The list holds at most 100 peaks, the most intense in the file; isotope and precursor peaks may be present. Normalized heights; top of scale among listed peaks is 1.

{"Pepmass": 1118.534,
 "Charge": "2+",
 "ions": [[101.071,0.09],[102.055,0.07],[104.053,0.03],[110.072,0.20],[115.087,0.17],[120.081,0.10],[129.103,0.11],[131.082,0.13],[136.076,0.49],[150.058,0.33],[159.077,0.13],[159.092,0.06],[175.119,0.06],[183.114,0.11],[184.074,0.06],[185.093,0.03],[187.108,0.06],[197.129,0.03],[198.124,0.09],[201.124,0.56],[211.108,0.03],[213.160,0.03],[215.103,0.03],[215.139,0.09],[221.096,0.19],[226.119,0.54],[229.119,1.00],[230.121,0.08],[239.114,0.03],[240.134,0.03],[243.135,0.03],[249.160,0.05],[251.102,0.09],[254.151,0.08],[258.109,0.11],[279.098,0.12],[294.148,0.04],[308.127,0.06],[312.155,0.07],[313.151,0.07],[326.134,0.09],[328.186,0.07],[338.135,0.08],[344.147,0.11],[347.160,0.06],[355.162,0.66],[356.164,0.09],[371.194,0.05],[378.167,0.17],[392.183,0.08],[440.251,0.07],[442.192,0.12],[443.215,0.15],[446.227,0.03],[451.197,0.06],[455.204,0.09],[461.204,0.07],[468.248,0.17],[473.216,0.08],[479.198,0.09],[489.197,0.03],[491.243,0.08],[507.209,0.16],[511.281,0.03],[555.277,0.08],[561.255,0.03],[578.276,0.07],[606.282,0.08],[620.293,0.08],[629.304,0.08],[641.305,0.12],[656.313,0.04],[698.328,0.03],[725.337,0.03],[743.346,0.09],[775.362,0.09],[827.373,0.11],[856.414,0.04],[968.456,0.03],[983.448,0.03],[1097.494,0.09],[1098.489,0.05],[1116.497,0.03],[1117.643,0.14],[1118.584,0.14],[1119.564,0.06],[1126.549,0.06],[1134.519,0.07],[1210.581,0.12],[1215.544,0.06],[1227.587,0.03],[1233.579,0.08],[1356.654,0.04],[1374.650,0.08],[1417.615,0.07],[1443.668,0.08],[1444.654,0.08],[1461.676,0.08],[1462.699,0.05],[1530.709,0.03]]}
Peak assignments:
mz,ion
150.06,y1 +M
221.10,y2 +A
308.13,y3 +S
775.36,y7
229.12,b2 +VE
328.19,b3 +V
443.22,b4 +D
606.28,b5 +Y
1126.55,b10
1227.59,b11 +T
1374.65,b12 +F
1461.68,b13 +S
211.11,b2-H2O
555.28,b10-NH3++
1210.58,b11-NH3
1356.65,b12-H2O
1443.67,b13-H2O
201.12,a2
313.15,internal-SPQ
326.13,internal-EVD-H2O
344.15,internal-EVD
355.16,internal-PQE
371.19,internal-QEI
378.17,internal-VDY
392.18,internal-DYL
442.19,internal-SPQE
468.25,internal-PQEI
473.22,internal-HTFS
507.21,internal-EVDY
101.07,immonium Q
102.06,immonium E
104.05,immonium M
110.07,immonium H
120.08,immonium F
136.08,immonium Y
230.12,b2 M+1
356.16,internal-PQE M+1
Rank 1: VEVDYLNGVHTFSPQEISAM - 0.99
PTMs: none; Matched intensity: 56%; Cleavages seen: 11 of 19; Protein match: non-chaperonin molecular chaperone ATPase (hsp70-2, Q7RW06); Position in protein: 107-126; Termini: one end was not made by the enzyme; Order not shown by the fragments: V1-E2, L6-H10, P14-I17

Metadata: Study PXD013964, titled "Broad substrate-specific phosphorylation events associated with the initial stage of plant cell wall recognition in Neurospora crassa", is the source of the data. The specimen is from Neurospora crassa. Experimental condition: strain: FGSC 2489; genotype: wild type; medium: Vogel's salts, pre-grown on 2% sucrose; treatment: D-galacturonic acid + L-rhamnose; dose: 1 mM each; time: 2 minute. The peptides come from proteins digested with trypsin. The instrument in this experiment was Q Exactive.